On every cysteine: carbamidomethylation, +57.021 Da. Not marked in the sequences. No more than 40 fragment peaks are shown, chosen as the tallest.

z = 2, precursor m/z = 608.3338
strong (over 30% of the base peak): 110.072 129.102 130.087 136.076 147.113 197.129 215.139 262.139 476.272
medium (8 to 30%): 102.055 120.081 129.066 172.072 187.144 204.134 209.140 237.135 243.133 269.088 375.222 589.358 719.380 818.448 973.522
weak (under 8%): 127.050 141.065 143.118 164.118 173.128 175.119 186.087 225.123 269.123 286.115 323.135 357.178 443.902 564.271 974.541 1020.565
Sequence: EIGNNVLTLDK
Est. probability: 99%
Modified residues: none
Monoisotopic mass: 1214.6507 Da
Error: +2.0 ppm
Intensity explained: 52%
Cleavages seen: 6 of 10
Precursor neutral mass: 1214.653 Da
Fragment matches: 215.139 (a2), 129.102 (y1-H2O), 476.272 (y4), 262.139 (y2), 147.113 (y1), 130.087 (y1-NH3), 589.358 (y5), 973.522 (y9), 102.055 (a1), 375.222 (y3), 243.133 (b2), 172.072 (internal GN), 225.123 (b2-H2O), 286.115 (internal GNN)

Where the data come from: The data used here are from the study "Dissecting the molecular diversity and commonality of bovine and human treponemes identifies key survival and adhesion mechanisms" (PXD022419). Sample details: material: cell pellet. Enzyme used for proteolysis: trypsin. Instrument used: Q Exactive.